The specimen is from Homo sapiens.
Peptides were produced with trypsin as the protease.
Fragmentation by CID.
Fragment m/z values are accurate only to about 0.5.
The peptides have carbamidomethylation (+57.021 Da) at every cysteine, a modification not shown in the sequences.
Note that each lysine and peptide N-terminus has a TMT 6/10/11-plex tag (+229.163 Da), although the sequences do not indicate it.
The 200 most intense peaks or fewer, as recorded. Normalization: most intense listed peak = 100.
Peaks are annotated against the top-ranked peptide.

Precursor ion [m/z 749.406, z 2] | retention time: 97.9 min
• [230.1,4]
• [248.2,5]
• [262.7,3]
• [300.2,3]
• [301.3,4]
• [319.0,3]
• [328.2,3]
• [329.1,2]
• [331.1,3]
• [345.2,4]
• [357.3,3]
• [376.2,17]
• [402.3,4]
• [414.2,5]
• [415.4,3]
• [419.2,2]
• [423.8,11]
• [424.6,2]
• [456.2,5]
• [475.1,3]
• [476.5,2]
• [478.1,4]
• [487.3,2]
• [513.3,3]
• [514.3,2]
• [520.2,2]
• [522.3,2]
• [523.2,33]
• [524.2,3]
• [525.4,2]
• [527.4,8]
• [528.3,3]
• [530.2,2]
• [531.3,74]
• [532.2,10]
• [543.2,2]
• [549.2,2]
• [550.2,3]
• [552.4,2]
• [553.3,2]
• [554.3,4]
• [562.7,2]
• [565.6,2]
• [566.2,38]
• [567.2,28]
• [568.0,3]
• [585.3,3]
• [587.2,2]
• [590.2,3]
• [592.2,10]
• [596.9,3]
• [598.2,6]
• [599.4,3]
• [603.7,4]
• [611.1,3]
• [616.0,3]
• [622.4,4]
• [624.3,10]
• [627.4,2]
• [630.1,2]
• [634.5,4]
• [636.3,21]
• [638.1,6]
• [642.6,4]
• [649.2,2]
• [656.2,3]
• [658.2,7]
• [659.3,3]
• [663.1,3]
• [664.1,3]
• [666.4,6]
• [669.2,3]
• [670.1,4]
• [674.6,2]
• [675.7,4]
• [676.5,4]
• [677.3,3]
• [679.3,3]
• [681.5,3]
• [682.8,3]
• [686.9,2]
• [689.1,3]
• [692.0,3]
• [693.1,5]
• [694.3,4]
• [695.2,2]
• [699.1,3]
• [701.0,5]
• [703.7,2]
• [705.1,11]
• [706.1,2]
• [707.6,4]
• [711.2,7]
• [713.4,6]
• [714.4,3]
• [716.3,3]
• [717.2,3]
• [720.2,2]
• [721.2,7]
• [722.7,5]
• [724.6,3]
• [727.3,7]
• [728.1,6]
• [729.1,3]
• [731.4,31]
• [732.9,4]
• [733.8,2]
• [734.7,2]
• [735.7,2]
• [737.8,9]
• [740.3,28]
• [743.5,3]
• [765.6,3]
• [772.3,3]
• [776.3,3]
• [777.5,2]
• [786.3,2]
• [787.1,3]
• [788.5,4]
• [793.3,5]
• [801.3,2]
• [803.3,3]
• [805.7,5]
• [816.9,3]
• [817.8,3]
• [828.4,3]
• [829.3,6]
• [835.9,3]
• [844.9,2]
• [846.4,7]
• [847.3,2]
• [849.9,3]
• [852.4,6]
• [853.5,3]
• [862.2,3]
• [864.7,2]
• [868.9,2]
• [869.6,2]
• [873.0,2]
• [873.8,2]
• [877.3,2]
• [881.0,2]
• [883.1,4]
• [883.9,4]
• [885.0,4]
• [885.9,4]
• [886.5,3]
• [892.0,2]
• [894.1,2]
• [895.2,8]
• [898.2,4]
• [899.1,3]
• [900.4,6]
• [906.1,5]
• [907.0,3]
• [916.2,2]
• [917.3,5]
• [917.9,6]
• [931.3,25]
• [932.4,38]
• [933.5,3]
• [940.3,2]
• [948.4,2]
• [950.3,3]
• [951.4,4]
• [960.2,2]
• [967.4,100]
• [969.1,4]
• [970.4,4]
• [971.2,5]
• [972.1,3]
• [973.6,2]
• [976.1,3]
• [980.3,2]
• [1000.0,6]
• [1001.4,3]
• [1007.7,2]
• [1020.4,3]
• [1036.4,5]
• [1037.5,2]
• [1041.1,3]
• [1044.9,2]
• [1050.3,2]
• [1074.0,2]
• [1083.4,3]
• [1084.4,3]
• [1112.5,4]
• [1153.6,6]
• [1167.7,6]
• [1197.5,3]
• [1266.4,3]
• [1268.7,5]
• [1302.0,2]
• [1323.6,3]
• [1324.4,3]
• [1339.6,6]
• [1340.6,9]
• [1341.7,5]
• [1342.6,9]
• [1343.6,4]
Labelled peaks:
531.3 y4
793.3 y6 +FD
1020.4 y8 +NI
331.1 b1 +T
478.1 b2 +F
592.2 b3 +N
705.1 b4 +I
852.4 b5 +F
967.4 b6 +D
1153.6 b7 +W
1323.6 b9 +LG
740.3 parent-18(2+)
532.2 y4 iso1
706.1 b4 iso1
853.5 b5 iso1
Rank 1: TFNIFDWLGR, 0.95
Monoisotopic mass: 1496.7979 Da | Cleavages seen: 8 of 9 | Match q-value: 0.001 | From protein: Equilibrative nucleoside transporter 1 (SLC29A1, Q99808) | Location: 336-345 | Species: Homo sapiens | Observed mass: 1496.797 Da